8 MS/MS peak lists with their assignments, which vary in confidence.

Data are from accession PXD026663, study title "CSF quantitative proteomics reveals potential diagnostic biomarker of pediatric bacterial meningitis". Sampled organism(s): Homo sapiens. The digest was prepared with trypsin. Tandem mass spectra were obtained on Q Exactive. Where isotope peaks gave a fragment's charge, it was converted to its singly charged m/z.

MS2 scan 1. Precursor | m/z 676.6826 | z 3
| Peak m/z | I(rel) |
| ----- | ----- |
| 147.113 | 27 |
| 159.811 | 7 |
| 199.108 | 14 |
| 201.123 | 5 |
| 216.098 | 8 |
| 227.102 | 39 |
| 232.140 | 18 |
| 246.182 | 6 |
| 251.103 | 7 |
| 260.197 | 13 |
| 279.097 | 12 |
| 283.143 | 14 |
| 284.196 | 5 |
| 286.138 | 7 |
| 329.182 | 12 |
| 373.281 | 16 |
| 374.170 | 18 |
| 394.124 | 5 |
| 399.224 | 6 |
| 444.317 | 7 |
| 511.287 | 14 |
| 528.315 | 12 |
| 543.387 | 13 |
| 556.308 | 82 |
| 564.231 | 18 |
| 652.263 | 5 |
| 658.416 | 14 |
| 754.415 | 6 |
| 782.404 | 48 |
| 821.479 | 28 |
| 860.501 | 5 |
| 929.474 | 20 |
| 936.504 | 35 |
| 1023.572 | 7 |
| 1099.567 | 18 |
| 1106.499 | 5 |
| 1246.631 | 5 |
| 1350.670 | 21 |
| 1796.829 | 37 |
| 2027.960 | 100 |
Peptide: [+57.0215]-KEAGIPEFYDYDVALIK 0.45 or K[+57.0215]EAGIPEFYDYDVALIK 0.15
The site of the modification is ambiguous.
What each peak is (first sequence): 556.308 [b5], 782.404 [b7], 227.102 [PE internal], 936.504 [y8], 821.479 [y7], 147.113 [y1], 929.474 [b8], 1099.567 [y9], 374.170 [PEF internal], 373.281 [y3], 658.416 [y6], 199.108 [PE-28 internal], 543.387 [y5], 260.197 [y2], 528.315 [a5], 279.097 [YD internal], 251.103 [YD-28 internal], 444.317 [y4], 286.138 [DVA internal], 399.224 [DVAL internal], 284.196 [VAL internal], 394.124 [DYD internal], 1246.631 [y10], 652.263 [PEFYD internal]

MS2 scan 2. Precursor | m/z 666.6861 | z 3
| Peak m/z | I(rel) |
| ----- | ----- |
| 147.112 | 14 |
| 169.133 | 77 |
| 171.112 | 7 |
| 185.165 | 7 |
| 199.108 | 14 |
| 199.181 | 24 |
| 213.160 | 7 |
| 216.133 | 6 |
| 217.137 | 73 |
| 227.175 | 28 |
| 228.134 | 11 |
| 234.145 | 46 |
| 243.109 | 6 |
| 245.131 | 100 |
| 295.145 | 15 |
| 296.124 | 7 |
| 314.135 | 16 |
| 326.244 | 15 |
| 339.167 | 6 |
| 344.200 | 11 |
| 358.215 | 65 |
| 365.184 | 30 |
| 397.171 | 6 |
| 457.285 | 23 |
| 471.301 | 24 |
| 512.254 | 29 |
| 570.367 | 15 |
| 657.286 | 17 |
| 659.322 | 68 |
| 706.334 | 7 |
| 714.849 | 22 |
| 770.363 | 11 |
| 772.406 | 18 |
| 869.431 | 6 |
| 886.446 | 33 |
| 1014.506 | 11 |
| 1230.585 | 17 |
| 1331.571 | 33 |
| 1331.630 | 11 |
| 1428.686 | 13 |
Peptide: LMIIVPTDTQNIFFMSK 0.99
What each peak is: 245.131 [b2], 217.137 [a2], 659.322 [y5], 358.215 [b3], 234.145 [y2], 886.446 [y7], 365.184 [y3], 512.254 [y4], 227.175 [II internal], 199.181 [II-28 internal], 471.301 [b4], 457.285 [MIIV internal], 714.849 [y12^2], 772.406 [y6], 1230.585 [y10], 657.286 [PTDTQN internal], 314.135 [PTD internal], 570.367 [b5], 326.244 [IIV internal], 295.145 [FF internal], 147.112 [y1], 199.108 [PT internal], 1428.686 [y12], 1014.506 [y8], 228.134 [NI internal], 1331.630 [y11], 706.334 [y12-17^2], 185.165 [IV-28 internal], 171.112 [PT-28 internal], 213.160 [IV internal], 296.124 [PTD-18 internal], 869.431 [y7-17], 216.133 [y2-18], 243.109 [QN internal]

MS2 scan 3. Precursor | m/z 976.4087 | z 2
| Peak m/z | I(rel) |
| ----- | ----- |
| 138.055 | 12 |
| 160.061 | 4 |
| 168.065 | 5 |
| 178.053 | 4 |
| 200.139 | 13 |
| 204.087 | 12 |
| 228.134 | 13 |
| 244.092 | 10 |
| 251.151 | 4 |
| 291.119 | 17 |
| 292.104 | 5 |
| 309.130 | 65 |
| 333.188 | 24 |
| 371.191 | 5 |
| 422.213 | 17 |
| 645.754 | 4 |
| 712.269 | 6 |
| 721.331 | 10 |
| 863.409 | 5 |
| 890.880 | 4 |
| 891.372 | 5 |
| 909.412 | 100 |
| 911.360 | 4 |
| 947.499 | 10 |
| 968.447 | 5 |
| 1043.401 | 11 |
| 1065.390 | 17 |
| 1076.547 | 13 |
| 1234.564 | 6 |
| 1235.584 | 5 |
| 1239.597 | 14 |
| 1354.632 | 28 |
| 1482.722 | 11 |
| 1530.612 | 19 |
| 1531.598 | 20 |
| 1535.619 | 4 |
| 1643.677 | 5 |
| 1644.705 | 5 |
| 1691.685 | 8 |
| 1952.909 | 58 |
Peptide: unidentified

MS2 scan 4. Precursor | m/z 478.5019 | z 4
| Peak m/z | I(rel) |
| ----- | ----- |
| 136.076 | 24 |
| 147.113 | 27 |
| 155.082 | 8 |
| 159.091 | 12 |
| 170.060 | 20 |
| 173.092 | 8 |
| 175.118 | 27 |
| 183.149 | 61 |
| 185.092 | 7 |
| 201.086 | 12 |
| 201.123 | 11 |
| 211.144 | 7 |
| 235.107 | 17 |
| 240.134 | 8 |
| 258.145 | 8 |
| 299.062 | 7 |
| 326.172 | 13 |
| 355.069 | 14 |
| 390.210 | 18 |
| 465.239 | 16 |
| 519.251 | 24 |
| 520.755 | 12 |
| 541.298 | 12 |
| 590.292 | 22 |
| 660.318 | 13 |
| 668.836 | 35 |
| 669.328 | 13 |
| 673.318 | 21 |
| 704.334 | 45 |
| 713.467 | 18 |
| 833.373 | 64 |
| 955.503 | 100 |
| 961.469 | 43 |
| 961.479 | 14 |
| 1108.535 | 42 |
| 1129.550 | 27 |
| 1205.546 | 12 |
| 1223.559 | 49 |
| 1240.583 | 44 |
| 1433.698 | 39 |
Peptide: VKSPELQAEAK[+57.0215]SYFEK 0.35
What each peak is: 1240.583 [y10-17], 147.113 [y1], 1129.550 [y9], 136.076 [immonium Y], 673.318 [y5], 465.239 [y7^2], 520.755 [y8-18^2], 541.298 [b5], 258.145 [y2-18], 211.144 [b2-17]

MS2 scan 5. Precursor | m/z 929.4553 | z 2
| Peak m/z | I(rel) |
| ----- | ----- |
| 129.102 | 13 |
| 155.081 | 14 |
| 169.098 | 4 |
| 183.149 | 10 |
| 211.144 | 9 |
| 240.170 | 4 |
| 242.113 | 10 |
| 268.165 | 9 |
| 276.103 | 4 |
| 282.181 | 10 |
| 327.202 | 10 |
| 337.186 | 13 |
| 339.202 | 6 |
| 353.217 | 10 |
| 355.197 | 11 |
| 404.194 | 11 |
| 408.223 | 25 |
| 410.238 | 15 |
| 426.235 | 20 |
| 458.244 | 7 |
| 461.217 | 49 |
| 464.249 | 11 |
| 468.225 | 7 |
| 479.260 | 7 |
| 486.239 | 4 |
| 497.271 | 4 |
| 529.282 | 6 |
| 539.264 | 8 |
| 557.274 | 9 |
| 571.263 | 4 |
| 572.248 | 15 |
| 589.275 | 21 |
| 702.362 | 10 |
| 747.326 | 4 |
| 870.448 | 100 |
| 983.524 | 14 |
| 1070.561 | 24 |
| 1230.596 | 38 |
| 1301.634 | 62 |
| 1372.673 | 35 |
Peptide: MSGPLAAC[+57.0215]SLPALQGPC[+57.0215]K 0.99
What each peak is: 870.448 [y8], 1301.634 [y12], 461.217 [y4], 1230.596 [y11], 1372.673 [y13], 1070.561 [y10], 589.275 [y5], 572.248 [y5-17], 410.238 [PALQ internal], 983.524 [y9], 155.081 [GP internal], 129.102 [y1-18], 355.197 [SGPL internal], 404.194 [y3], 242.113 [SGP internal], 183.149 [PL-28 internal], 353.217 [PLAA internal], 702.362 [y6], 282.181 [PLA internal], 557.274 [b6], 268.165 [GPL internal], 211.144 [PL internal], 539.264 [b6-18], 458.244 [a5], 468.225 [b5-18], 339.202 [GPLA internal], 529.282 [a6], 276.103 [b3], 169.098 [PA internal], 486.239 [b5]

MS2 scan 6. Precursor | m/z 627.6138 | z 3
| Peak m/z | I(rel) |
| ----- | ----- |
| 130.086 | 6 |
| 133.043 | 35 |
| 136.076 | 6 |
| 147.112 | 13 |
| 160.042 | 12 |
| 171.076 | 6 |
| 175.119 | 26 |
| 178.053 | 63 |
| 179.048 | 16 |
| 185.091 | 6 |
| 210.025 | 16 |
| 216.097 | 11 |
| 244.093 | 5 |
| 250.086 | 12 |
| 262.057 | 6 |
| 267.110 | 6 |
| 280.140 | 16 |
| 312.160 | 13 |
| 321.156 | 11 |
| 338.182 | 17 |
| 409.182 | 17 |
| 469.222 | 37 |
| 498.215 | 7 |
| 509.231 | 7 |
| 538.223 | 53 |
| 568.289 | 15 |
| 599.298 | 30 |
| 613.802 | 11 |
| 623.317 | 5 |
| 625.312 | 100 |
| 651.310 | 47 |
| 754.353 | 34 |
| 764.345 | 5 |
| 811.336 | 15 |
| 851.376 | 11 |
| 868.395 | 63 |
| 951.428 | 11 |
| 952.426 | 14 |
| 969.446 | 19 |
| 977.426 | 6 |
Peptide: AAHEEIC[+57.0215]TTNEGVMYR 0.99
What each peak is: 625.312 [y5], 868.395 [y7], 538.223 [b5], 651.310 [b6], 469.222 [y3], 133.043 [immonium C(cam)], 754.353 [y6], 175.119 [y1], 969.446 [y8], 338.182 [y2], 409.182 [b4], 280.140 [b3], 811.336 [b7], 568.289 [y4], 952.426 [y8-17], 851.376 [y7-17], 321.156 [y2-17], 216.097 [TN internal], 951.428 [y8-18], 509.231 [HEEI internal], 498.215 [b9-18^2], 267.110 [HE internal], 136.076 [immonium Y], 623.317 [a6], 244.093 [NE internal]

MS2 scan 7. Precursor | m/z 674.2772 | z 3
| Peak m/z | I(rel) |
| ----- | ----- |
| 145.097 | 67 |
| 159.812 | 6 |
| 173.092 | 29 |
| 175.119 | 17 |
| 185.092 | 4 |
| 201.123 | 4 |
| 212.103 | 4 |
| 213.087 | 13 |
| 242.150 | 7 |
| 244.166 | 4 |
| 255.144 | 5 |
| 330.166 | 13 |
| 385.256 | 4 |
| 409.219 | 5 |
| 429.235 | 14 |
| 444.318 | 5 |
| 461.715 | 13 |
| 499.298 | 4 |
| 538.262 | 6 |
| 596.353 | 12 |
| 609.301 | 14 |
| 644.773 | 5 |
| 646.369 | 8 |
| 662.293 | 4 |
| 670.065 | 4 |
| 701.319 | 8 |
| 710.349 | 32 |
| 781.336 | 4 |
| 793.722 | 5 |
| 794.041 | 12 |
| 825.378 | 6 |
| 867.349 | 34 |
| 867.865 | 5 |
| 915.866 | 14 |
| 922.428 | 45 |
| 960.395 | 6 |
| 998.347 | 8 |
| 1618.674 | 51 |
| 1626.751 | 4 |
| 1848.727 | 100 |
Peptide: TADDGC[+57.0215]LENTPDTAEFSR with a sodium ion in place of a proton (+21.982 Da) (unlocalised) 0.90
What each peak is: 1848.727 [y16], 145.097 [a2], 1618.674 [y14], 922.428 [y8], 867.349 [y15^2], 710.349 [y6], 173.092 [b2], 175.119 [y1], 609.301 [y5], 915.866 [y16-18^2], 461.715 [y8^2], 213.087 [PD internal], 998.347 [b9], 701.319 [y12^2], 538.262 [y4], 960.395 [y17^2], 825.378 [y7], 409.219 [y3], 644.773 [y11^2], 781.336 [y13^2], 185.092 [PD-28 internal]

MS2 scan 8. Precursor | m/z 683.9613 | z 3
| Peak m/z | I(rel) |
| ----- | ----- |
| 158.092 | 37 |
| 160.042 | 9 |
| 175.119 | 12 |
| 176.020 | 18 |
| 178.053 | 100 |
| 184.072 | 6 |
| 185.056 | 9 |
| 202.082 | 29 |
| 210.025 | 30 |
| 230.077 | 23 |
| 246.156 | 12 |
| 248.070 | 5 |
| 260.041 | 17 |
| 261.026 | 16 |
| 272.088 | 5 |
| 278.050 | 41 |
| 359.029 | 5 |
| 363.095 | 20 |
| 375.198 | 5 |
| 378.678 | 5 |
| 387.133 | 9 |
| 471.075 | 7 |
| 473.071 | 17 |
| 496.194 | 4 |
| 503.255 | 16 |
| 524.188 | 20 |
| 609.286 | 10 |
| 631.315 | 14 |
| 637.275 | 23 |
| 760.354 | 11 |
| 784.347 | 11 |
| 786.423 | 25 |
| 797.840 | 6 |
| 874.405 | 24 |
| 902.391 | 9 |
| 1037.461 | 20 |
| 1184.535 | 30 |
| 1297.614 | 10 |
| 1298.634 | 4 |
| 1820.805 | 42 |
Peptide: [+57.0215]-GDPEC[+57.0215]HLFYNEQQEAR 0.65 or GD[+57.0215]PEC[+57.0215]HLFYNEQQEAR 0.05
The site of the modification is ambiguous.
What each peak is (first sequence): 1820.805 [y14], 158.092 [y1-17], 1184.535 [y9], 202.082 [a2], 874.405 [y7], 230.077 [b2], 637.275 [PEC[+57.0215]HL internal], 1037.461 [y8], 524.188 [PEC[+57.0215]H internal], 503.255 [y4], 631.315 [y5], 175.119 [y1], 246.156 [y2], 760.354 [y6], 784.347 [PEC[+57.0215]HLF internal], 1297.614 [y10], 387.133 [PEC[+57.0215] internal], 902.391 [y14-17^2], 375.198 [y3]